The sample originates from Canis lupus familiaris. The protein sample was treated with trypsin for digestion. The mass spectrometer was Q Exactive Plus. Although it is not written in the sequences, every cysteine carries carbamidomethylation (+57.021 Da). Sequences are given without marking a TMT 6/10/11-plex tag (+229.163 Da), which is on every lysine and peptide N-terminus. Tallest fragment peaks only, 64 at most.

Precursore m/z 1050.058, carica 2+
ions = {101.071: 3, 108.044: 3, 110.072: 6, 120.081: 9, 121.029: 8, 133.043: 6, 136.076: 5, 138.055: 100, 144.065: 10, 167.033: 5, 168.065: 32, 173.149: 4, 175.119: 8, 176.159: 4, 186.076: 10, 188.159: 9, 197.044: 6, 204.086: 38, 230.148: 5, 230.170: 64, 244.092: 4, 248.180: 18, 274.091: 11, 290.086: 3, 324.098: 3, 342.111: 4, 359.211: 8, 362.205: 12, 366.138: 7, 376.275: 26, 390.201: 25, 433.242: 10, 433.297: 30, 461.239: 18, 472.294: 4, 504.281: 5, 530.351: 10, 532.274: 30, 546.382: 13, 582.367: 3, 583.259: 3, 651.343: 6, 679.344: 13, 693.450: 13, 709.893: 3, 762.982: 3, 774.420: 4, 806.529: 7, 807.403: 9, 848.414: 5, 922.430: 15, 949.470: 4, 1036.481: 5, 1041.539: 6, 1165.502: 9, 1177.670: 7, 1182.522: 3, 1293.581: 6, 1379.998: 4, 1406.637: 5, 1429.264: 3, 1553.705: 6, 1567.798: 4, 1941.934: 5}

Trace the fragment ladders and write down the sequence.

Precursor record: m/z 1050.058 | charge 2+ | neutral mass 2098.101 Da.

Series: y; read from: C-terminus; start: water plus a proton (19.018):
y1 376.275: +357.257 = K(+229.16)
y2 433.297: +57.022 = G
y3 546.382: +113.085 = L/I
y4 693.450: +147.068 = F
y5 806.529: +113.079 = L/I
y 1177.670: +371.141 = a gap, left open
The gap from the last y ion to the whole peptide (MH+) is 921.44, which corresponds to a gap, left open

In the b series, reading runs from the N-terminus and begins at a proton (1.007):
b1 390.201: +389.194 = C(+57.02) with the terminal +229.16
b2 461.239: +71.038 = A
b3 532.274: +71.035 = A
b4 679.344: +147.070 = F
b5 807.403: +128.059 = Q
b6 922.430: +115.027 = D
b7 1036.481: +114.051 = N
b9 1293.581: +257.100 = a gap that fits A + W, or C(+57.02) + P, or E + Q (order open)

Together the steps give CAAFQDN(257.100 Da)LFLGK, with each open stretch written as its mass. Leu and Ile weigh the same, so both are written L.

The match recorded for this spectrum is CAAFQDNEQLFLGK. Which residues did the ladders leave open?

- EQ: calculated 257.101, observed 257.100
Total: 2098.092 Da calculated, 2098.101 Da from the precursor.

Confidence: very high
Fragment assignments:
101.071 → Imm-Q
120.081 → Imm-F
133.043 → Imm-C(cam)
230.170 → cleaved tag
362.205 → a1
376.275 → y1
390.201 → b1
433.242 → a2
433.297 → y2
461.239 → b2
504.281 → a3
532.274 → b3
546.382 → y3
679.344 → b4
693.450 → y4
806.529 → y5
807.403 → b5
922.430 → b6
1036.481 → b7
1041.539 → precursor-NH3++
1165.502 → b8
1177.670 → y8
1293.581 → b9